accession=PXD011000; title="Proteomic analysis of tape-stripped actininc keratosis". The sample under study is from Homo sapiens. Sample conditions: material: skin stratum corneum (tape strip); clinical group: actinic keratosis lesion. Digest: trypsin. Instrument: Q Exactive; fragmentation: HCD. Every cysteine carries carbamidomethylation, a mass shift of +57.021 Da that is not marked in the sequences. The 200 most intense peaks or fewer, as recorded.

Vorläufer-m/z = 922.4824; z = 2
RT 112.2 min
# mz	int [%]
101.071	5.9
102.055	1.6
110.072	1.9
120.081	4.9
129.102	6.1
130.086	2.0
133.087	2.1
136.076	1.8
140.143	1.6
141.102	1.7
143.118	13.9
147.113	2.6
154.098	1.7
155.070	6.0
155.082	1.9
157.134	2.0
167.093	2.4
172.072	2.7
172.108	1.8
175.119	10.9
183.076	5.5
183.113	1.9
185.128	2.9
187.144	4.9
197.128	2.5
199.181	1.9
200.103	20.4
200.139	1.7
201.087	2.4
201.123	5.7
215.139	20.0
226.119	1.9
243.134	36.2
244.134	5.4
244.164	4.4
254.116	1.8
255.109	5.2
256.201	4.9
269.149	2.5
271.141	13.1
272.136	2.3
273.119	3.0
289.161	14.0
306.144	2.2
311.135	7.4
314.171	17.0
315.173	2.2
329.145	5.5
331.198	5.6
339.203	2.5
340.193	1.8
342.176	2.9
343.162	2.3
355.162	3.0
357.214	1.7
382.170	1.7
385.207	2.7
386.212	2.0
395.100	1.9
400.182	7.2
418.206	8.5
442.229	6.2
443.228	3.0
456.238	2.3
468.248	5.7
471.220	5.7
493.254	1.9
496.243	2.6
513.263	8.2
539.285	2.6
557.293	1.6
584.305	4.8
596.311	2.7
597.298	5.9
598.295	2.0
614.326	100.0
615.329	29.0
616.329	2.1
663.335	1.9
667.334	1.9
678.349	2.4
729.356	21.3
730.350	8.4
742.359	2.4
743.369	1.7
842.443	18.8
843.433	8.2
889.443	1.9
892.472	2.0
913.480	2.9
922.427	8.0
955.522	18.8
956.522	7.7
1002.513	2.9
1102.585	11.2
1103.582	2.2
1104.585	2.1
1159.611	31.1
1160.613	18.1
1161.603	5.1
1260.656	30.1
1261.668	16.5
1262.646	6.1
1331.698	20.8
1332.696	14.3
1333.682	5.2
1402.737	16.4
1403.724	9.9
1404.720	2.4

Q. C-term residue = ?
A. R, arginine.

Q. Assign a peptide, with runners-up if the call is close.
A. LEAQAATGFIIDPVENR (99%)

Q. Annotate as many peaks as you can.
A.
175.12 y(1)
289.16 y(2)
418.21 y(3)
614.33 y(5)
729.36 y(6)
842.44 y(7)
955.52 y(8)
1102.59 y(9)
1159.61 y(10)
1260.66 y(11)
1331.70 y(12)
1402.74 y(13)
243.13 b(2)
314.17 b(3)
442.23 b(4)
513.26 b(5)
584.31 b(6)
889.44 b(9)
1002.51 b(10)
272.14 y(2)-17
596.31 y(5)-18
597.30 y(5)-17
496.24 b(5)-17
667.33 b(7)-18
215.14 a(2)
913.48 precursor-18^2
172.11 int(AQ-28)
183.08 int(EA-18)
197.13 int(PV)
200.10 int(AQ)
201.09 int(EA)
271.14 int(AQA)
306.14 int(TGF)
311.14 int(EAQ-18)
329.15 int(EAQ)
342.18 int(AQAA)
343.16 int(VEN)
400.18 int(EAQA)
101.07 Imm-Q
102.06 Imm-E
120.08 Imm-F
315.17 b(3) M+1
443.23 b(4) M+1
615.33 y(5) M+1
616.33 y(5) M+2
956.52 y(8) M+1
1103.58 y(9) M+1
1104.59 y(9) M+2
1160.61 y(10) M+1
1261.67 y(11) M+1
1332.70 y(12) M+1

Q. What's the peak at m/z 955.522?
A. Ion y(8) is the peak at m/z 955.522: the last 8 residues (IIDPVENR), charge 1+.